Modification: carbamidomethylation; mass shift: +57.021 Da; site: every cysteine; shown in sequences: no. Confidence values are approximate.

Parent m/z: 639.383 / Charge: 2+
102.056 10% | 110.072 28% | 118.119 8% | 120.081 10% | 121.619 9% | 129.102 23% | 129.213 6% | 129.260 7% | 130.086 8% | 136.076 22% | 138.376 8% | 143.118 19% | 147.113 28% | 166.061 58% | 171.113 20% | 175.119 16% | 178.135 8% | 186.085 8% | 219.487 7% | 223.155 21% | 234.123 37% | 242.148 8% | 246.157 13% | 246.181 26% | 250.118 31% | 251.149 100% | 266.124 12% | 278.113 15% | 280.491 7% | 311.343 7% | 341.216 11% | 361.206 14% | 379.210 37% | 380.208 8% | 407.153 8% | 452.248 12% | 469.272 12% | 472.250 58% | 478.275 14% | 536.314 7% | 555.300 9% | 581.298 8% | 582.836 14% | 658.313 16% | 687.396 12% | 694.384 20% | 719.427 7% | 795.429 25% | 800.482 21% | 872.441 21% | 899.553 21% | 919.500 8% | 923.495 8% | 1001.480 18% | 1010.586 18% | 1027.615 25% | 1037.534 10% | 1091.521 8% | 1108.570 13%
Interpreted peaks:
147.113,y1 +K
246.181,y2 +V
361.206,y3 +D
687.396,y7
800.482,y8 +I
899.553,y9 +V
1027.615,y10 +Q
582.836,y11(2+) +H
251.149,b2 +IH
379.210,b3 +Q
478.275,b4 +V
719.427,b7 +IGA
129.102,y1-H2O
130.086,y1-NH3
1010.586,y10-NH3
223.155,a2
242.148,internal IGA
341.216,internal QVI
110.072,H immonium
Peptide call: IHQVIGAVVDVK
Est. probability: 99%
Monoisotopic mass: 1276.7503 Da; Explained intensity: 42%; Protein match: ATP synthase subunit beta (ASPBRDRAFT_228390, A0A1L9UZR1); Protein positions: 50-61; Protein's organism: Aspergillus brasiliensis; Precursor neutral mass: 1276.751 Da

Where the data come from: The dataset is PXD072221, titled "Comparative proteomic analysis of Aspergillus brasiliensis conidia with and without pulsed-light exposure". The sample comes from Aspergillus brasiliensis CBS 101740. Sample details: strain: CBS 101740; material: conidia; treatment: pulsed light; dose: 1.24 J/cm2. The proteins underwent trypsin digestion. Instrument | Q Exactive HF.